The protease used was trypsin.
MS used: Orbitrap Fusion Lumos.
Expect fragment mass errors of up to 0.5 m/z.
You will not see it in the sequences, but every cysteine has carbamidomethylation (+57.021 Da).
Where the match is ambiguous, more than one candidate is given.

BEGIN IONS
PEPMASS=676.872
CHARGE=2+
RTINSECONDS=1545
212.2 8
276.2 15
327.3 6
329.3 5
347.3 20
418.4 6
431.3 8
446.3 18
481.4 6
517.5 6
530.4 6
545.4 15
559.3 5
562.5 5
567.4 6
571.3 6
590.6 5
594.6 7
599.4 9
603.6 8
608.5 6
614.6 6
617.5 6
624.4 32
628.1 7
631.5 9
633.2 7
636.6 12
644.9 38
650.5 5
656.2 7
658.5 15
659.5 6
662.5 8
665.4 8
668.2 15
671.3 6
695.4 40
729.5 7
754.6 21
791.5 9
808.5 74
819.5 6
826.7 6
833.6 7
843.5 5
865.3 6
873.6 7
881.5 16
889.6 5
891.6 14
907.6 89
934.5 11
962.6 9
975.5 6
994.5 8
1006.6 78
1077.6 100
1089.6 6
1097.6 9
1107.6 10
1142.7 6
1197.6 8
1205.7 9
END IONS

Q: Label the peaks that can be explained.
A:
567.4	y5
624.4	y6 +G
695.4	y7 +A
808.5	y8 +L
907.6	y9 +V
1006.6	y10 +V
1077.6	y11 +A
1205.7	y12 +K
603.6	y12++
446.3	b4
545.4	b5 +V
658.5	b6 +L
729.5	b7 +A
843.5	b9 +GG
791.5	y8-NH3
889.6	y9-H2O
418.4	a4
517.5	a5
276.2	b2 or y2
347.3	y3 or b3
668.2	prec-H2O++
659.5	b6 isotope

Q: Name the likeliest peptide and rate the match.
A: M(+15.99)KAVVLAGGYATR
Match probability: 99%

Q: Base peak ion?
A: m/z 1077.6 is y11: the last 11 residues (AVVLAGGYATR), charge 1+.

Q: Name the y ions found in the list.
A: y5, y6, y7, y8, y9, y10, y11 and y12.

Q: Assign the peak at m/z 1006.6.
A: Peak at m/z 1006.6, assigned y10: the last 10 residues (VVLAGGYATR), charge 1+.

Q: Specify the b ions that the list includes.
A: b4, b5, b6, b7 and b9.